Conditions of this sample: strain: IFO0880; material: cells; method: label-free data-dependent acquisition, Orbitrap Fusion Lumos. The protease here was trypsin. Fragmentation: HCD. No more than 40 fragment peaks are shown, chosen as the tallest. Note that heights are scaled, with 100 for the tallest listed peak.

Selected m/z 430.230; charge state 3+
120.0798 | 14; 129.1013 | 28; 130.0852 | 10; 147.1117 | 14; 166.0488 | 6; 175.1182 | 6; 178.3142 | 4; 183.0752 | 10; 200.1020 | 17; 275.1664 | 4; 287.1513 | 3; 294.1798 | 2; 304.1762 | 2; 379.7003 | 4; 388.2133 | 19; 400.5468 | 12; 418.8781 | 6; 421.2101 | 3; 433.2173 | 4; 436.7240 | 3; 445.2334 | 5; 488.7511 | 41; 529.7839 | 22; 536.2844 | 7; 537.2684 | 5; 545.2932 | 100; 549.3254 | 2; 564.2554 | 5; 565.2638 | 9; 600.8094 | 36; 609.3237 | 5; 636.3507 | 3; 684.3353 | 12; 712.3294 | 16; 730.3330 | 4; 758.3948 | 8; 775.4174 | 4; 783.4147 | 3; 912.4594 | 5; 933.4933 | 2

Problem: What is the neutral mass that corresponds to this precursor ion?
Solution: In daltons, 1287.668, from (m/z − 1.00728) × 3.

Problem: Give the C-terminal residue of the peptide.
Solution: R = arginine.

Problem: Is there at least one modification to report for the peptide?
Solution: The answer is no.

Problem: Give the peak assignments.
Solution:
y1 175.1182
y4 549.3254
y4++ 275.1664
y6 775.4174
y6++ 388.2133
y7++ 445.2334
y8++ 488.7511
y9++ 545.2932
y10++ 609.3237
b2 200.1020
y6-NH3 758.3948
y6-NH3++ 379.7003
y7-NH3++ 436.7240
y9-H2O++ 536.2844
y10-NH3++ 600.8094
b2-NH3 183.0752
internal FR 304.1762
imm(F) 120.0798

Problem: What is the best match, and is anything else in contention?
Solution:
#1 AQLSNPEAFRR: 0.99

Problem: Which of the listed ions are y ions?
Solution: y1, y4, y6, y7, y8, y9 and y10.